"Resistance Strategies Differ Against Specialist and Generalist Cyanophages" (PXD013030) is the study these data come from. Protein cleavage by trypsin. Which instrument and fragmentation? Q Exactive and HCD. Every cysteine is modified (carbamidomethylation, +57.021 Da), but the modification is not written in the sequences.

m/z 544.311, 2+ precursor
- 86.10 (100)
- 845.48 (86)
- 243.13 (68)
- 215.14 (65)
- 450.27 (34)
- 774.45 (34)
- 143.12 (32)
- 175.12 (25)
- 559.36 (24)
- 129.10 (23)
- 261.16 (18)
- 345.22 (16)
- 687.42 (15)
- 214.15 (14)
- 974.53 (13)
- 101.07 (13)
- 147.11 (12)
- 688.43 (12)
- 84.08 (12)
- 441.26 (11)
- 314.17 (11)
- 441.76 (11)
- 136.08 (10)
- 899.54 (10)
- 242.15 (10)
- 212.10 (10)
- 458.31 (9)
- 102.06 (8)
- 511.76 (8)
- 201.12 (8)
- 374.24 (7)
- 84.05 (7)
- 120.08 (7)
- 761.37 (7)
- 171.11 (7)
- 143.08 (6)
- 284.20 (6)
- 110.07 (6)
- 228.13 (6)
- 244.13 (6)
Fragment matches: 175.12 [y(1)+ +R]; 345.22 [y(3)+ +AV]; 458.31 [y(4)+ +I]; 559.36 [y(5)+ +T]; 687.42 [y(6)+ +Q]; 774.45 [y(7)+ +S]; 845.48 [y(8)+ +A]; 974.53 [y(9)+ +E]; 243.13 [b(2)+ +LE]; 314.17 [b(3)+ +A]; 215.14 [a(2)+]; 143.12 [AV-CO internal]; 171.11 [AV internal]; 284.20 [IAV internal]; 84.05 [immonium E-H2O]; 86.10 [immonium L/I]; 101.07 [immonium Q]; 102.06 [immonium E]
Suggested sequence: LEASQTIAVR [0.99]
Elemental formula: C46H82N14O16
Share of listed intensity explained: 68%
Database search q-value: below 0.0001
Observed mass: 1086.607 Da
Residues the ladder does not order: A8-V9